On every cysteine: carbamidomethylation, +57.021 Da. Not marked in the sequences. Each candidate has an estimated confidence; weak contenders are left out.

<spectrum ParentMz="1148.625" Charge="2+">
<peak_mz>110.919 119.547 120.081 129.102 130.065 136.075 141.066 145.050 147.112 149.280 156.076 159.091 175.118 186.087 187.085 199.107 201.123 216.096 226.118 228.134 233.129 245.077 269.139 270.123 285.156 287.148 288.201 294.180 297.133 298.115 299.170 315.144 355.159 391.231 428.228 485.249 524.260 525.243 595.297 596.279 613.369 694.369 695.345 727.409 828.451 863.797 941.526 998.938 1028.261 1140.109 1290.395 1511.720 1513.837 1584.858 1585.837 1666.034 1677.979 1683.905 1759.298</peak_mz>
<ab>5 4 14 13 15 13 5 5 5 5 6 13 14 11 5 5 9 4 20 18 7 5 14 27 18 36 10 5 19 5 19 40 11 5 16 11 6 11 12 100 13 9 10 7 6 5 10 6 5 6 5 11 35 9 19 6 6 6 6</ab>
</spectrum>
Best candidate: QWINAVAPTNFLLTNPEVLR
Match confidence: 99%
Elemental formula: C106H166N28O29
Monoisotopic mass: 2295.2376 Da
Matched intensity: 66%
Order not fixed by the main ion series: Q1-W2, N4-V6, P8-L12, P16-V18
Fragment ions: 120.081 -> immonium F; 159.091 -> immonium W; 175.118 -> y1; 186.087 -> internal NA; 199.107 -> internal PT; 216.096 -> internal TN; 228.134 -> internal IN; 285.156 -> internal NAV; 287.148 -> a2; 288.201 -> y2; 297.133 -> b2-H2O; 298.115 -> b2-NH3; 299.170 -> internal INA; 315.144 -> b2; 428.228 -> b3; 485.249 -> internal WINA; 524.260 -> b4-H2O; 525.243 -> b4-NH3; 595.297 -> b5-H2O; 596.279 -> b5-NH3; 613.369 -> y5; 694.369 -> b6-H2O; 695.345 -> b6-NH3; 727.409 -> y6; 828.451 -> y7; 941.526 -> y8; 1140.109 -> parent-NH3 2+; 1513.837 -> y13; 1584.858 -> y14; 1683.905 -> b15

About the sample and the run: Peptides were produced with trypsin as the protease. Spectrometer: Q Exactive. Multiply charged fragments may be listed at their singly charged m/z, since the data were charge-deconvoluted.